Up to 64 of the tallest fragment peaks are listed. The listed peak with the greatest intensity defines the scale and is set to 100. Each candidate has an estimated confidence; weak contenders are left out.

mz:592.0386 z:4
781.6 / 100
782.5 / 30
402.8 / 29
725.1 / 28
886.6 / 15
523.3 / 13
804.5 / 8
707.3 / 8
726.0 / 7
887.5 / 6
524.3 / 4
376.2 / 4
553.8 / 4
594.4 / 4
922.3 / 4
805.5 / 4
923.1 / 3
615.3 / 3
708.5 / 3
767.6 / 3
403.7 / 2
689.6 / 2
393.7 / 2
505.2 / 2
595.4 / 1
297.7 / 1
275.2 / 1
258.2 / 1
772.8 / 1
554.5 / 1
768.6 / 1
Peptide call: KGDTFS[+27.9949]C[+57.0215]MVGHEALPLAFTQK
P(correct): 0.20
Other possibilities: [+27.9949]-KGDTFSC[+57.0215]MVGHEALPLAFTQK [0.10]; KGDT[+27.9949]FSC[+57.0215]MVGHEALPLAFTQK [0.05]; something else [0.65]
Positional isomers that this scan does not fully resolve.
Measured neutral mass: 2364.125 Da
Matched peaks under the best match: 275.2 -> y2, 376.2 -> y3, 402.8 -> y7^2+, 523.3 -> y4, 524.3 -> y4 13C, 594.4 -> y5, 595.4 -> y5 13C, 707.3 -> y6, 708.5 -> y6 13C, 725.1 -> b13^2+, 781.6 -> b14^2+, 804.5 -> y7, 805.5 -> y7 13C, 886.6 -> b16^2+, 922.3 -> b17^2+

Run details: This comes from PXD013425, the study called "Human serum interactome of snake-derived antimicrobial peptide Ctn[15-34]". In terms of species, the sample is from Homo sapiens. The enzyme used for digestion was trypsin. The measurements used LTQ Orbitrap Velos as the mass spectrometer and CID for fragmentation. Fragment tolerance: 0.5 m/z.